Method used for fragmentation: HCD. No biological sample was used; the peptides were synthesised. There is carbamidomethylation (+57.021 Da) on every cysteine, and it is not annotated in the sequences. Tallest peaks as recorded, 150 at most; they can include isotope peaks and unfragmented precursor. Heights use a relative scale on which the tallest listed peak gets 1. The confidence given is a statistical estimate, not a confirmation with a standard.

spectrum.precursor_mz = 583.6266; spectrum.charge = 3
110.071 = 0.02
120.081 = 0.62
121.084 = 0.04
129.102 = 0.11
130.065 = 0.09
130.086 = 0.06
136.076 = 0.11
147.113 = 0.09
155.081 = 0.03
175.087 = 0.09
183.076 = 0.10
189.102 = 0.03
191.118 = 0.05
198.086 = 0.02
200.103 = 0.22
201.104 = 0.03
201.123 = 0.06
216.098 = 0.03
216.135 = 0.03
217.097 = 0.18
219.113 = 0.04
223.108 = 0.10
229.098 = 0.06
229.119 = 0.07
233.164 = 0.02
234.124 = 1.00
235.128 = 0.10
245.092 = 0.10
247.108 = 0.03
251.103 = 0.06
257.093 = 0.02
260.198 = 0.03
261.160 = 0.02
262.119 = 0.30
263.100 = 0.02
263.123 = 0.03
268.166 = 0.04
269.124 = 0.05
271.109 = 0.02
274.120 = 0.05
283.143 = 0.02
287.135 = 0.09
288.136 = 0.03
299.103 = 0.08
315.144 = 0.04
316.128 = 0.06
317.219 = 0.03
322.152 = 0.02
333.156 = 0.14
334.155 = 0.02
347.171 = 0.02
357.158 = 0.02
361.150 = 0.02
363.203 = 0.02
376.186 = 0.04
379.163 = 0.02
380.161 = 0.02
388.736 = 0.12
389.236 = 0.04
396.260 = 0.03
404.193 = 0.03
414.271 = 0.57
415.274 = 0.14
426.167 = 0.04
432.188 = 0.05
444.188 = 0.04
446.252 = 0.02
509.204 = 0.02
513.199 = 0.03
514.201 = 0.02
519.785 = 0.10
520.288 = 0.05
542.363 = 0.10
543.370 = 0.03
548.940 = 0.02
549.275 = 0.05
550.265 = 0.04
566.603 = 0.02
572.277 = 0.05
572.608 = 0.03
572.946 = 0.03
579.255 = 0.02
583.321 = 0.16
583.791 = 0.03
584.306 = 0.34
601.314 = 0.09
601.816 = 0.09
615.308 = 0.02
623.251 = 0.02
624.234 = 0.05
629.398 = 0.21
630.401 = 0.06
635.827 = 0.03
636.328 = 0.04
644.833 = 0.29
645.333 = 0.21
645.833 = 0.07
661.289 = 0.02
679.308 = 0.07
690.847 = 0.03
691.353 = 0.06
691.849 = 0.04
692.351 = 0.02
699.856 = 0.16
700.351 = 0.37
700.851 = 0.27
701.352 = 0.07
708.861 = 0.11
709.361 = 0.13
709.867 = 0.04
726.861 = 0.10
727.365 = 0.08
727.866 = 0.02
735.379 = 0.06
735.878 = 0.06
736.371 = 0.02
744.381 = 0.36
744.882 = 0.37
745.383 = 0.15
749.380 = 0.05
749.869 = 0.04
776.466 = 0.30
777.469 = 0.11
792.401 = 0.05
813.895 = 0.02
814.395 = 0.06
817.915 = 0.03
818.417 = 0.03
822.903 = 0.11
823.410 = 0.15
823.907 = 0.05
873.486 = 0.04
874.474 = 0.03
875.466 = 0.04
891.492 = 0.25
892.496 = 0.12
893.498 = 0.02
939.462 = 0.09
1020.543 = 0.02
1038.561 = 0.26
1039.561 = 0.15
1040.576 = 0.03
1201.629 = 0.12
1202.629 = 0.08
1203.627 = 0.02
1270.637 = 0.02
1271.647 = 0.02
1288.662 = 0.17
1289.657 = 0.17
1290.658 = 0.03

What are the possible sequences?
NFAQSYFDFSKPGIK 99%

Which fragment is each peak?
147.11 → y1
260.20 → y2
317.22 → y3
414.27 → y4
542.36 → y5
629.40 → y6
776.47 → y7
388.74 → y7^2
891.49 → y8
446.25 → y8^2
1038.56 → y9
519.79 → y9^2
1201.63 → y10
601.31 → y10^2
1288.66 → y11
644.83 → y11^2
708.86 → y12^2
744.38 → y13^2
817.92 → y14^2
262.12 → b2
333.16 → b3
129.10 → y1-18
130.09 → y1-17
396.26 → y4-18
873.49 → y8-18
874.47 → y8-17
1020.54 → y9-18
1270.64 → y11-18
635.83 → y11-18^2
699.86 → y12-18^2
700.35 → y12-17^2
735.38 → y13-18^2
245.09 → b2-17
315.14 → b3-18
316.13 → b3-17
444.19 → b4-17
234.12 → a2
155.08 → PG internal
191.12 → FA-28 internal
198.09 → QS-18 internal
200.10 → AQ internal
216.10 → QS internal
216.14 → SK internal
219.11 → FA internal
223.11 → SY-28 internal
251.10 → SY internal
268.17 → PGI internal
269.12 → AQS-18 internal
287.14 → AQS internal
347.17 → FAQ internal
361.15 → QSY-18 internal
363.20 → FSK internal
379.16 → QSY internal
426.17 → YFD internal
513.20 → SYFD internal
120.08 → Imm-F
136.08 → Imm-Y
121.08 → Imm-F M+1
201.10 → AQ internal M+1
235.13 → a2 M+1
263.12 → b2 M+1
288.14 → AQS internal M+1
389.24 → y7^2 M+1
415.27 → y4 M+1
514.20 → SYFD internal M+1
520.29 → y9^2 M+1
543.37 → y5 M+1
601.82 → y10^2 M+1
630.40 → y6 M+1
636.33 → y11-18^2 M+1
645.33 → y11^2 M+1
645.83 → y11^2 M+2
700.85 → y12-17^2 M+1
701.35 → y12-17^2 M+2
709.36 → y12^2 M+1
709.87 → y12^2 M+2
735.88 → y13-18^2 M+1
744.88 → y13^2 M+1
745.38 → y13^2 M+2
777.47 → y7 M+1
818.42 → y14^2 M+1
892.50 → y8 M+1
893.50 → y8 M+2
1039.56 → y9 M+1
1202.63 → y10 M+1
1203.63 → y10 M+2
1271.65 → y11-18 M+1
1289.66 → y11 M+1
1290.66 → y11 M+2

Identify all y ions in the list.
y1, y2, y3, y4, y5, y6, y7, y8, y9, y10, y11, y12, y13 and y14.